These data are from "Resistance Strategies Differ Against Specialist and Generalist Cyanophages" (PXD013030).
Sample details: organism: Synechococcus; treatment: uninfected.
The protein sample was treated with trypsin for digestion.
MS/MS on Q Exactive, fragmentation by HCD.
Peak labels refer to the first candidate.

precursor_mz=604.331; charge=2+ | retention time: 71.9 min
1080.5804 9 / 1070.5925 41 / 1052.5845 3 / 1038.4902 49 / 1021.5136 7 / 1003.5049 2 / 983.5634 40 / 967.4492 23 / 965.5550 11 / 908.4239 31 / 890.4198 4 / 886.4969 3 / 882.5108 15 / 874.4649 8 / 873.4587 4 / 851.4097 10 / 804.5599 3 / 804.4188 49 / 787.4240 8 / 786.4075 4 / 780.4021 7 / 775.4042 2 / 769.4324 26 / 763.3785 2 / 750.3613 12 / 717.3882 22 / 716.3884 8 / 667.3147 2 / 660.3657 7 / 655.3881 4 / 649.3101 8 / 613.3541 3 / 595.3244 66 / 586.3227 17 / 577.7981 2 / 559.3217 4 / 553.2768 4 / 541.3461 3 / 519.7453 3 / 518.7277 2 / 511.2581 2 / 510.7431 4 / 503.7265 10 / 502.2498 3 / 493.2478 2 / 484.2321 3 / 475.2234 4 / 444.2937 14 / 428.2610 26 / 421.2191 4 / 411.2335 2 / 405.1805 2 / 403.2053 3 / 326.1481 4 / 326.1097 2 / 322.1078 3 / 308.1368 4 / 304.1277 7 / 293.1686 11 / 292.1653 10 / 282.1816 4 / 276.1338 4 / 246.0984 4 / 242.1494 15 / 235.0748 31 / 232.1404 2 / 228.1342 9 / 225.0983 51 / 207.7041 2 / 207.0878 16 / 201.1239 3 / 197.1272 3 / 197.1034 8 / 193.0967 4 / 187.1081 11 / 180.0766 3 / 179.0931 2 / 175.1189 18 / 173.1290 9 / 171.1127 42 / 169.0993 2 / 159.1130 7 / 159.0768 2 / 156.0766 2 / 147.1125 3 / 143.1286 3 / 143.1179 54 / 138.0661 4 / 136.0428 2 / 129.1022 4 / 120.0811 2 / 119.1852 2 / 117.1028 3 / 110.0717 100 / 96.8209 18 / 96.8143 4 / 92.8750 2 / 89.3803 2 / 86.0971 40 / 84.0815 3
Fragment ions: 175.1189: y1 +R, 232.1404: y2 +G, 428.2610: y4 +PV, 541.3461: y5 +L, 655.3881: y6 +N, 769.4324: y7 +N, 882.5108: y8 +I, 983.5634: y9 +T, 1070.5925: y10 +S, 225.0983: b2 +HS, 326.1481: b3 +T, 553.2768: b5 +IN, 667.3147: b6 +N, 780.4021: b7 +L, 411.2335: y4-NH3, 965.5550: y9-H2O, 1052.5845: y10-H2O, 207.0878: b2-H2O, 308.1368: b3-H2O, 421.2191: b4-H2O, 649.3101: b6-H2O, 763.3785: b7-NH3, 197.1034: a2, 595.3244: prec-H2O^2+, 197.1272: internal-PV, 228.1342: internal-IN, 86.0971: imm. L/I, 110.0717: imm. H
Matches:
- HSTINNLPVGR (confidence 99%)
Monoisotopic mass: 1206.6469 Da; Bond coverage: 9 of 10